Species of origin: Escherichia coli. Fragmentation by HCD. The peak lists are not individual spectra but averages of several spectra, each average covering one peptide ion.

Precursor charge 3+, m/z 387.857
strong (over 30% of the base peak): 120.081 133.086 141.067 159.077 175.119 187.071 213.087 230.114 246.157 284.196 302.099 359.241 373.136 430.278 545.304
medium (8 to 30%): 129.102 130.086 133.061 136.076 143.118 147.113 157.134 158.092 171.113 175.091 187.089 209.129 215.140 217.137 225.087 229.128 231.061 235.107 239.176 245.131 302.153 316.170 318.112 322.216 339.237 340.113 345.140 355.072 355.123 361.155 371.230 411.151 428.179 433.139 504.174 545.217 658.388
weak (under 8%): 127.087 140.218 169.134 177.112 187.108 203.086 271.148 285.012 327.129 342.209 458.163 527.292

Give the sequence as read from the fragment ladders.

A neutral mass of 1160.549 Da follows from the precursor at m/z 387.857 with charge 3+.

y-ion ladder, read starting at the C-terminus, from H2O plus a proton (19.018):
y1 175.119: +156.101 = R
y2 246.157: +71.038 = A
y3 359.241: +113.084 = L/I
y4 430.278: +71.037 = A
y5 545.304: +115.026 = D
y6 658.388: +113.084 = L/I
Step from the last y ion to MH+: 503.17 = an open gap

b series, read from the N-terminus, starting from a proton (1.007):
b? 187.071: +186.064 = a gap, perhaps W, or A + D, or E + G
b? 302.099: +115.028 = D
b? 373.136: +71.037 = A
b? 504.174: +131.038 = M

That gives <186.064>DAMLDALAR; these steps do not settle the rest. Each L may be isoleucine.

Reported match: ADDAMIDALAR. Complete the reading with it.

AD weighs 186.064, for the gap of 186.064.
The peptide's calculated mass is 1160.550 Da.

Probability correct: 99%
What each peak is: y1-NH3 158.092, a2 159.077, int(AM-CO) 175.091, y1 175.119, b2 187.071, int(AM) 203.086, int(MI-CO) 217.137, y2-NH3 229.128, int(DD) 231.061, int(MI) 245.131, y2 246.157, b3 302.099, int(AMI) 316.170, int(DAM) 318.112, a4 345.140, b4-H2O 355.123, y3 359.241, b4 373.136, y4 430.278, int(DDAM) 433.139, b5 504.174, y5-H2O 527.292, y5 545.304, y6 658.388